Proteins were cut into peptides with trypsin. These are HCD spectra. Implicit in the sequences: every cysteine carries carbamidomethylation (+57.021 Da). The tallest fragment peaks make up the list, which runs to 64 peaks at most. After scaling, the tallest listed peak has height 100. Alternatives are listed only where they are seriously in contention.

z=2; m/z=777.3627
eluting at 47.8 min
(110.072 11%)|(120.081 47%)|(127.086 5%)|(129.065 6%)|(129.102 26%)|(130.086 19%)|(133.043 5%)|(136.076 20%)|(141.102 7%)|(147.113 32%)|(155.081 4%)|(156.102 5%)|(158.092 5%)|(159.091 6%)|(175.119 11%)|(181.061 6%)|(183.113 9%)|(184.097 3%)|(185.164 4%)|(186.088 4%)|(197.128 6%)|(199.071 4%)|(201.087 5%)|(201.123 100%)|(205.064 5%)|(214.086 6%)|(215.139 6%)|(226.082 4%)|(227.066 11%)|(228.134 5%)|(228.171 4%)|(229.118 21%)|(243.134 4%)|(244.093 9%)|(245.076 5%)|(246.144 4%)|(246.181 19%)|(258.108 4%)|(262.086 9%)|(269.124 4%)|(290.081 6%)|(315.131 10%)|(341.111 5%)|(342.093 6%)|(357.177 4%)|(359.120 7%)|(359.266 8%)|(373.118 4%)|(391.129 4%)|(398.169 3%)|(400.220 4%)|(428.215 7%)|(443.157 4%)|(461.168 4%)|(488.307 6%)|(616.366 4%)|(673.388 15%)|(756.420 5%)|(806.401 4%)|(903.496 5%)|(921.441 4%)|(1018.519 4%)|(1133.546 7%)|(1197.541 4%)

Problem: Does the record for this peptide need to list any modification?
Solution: Yes, it bears oxidation on M7.

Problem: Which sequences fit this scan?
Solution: {"DLQDDFM[+15.9949]GGAEIVK": "99%"}

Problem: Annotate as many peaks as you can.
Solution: 201.123 is a2, 120.081 is imm(F), 147.113 is y1, 129.102 is y1-H2O, 229.118 is b2, 246.181 is y2, 130.086 is y1-NH3, 673.388 is y7, 315.131 is int. GGAE, 244.093 is int. QD, 262.086 is int. M[+15.9949]GG, 359.266 is y3, 1133.546 is y11-CH4SO, 359.120 is int. QDD, 129.065 is int. GA, 215.139 is int. EI-CO, 488.307 is y4, 756.420 is y8-CH4SO, 903.496 is y9-CH4SO, 205.064 is int. M[+15.9949]G, 201.087 is int. AE, 1018.519 is y10-CH4SO, 357.177 is b3, 243.134 is int. EI, 616.366 is y6, 258.108 is int. GAE, 186.088 is int. GGA, 228.171 is y2-H2O, 1197.541 is y11

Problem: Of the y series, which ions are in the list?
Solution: y1, y2, y3, y4, y6, y7 and y11.

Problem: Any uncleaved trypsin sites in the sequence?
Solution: It has none.

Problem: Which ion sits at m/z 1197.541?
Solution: Peak m/z 1197.541 -> y11: the last 11 residues (DDFMGGAEIVK), charge 1+.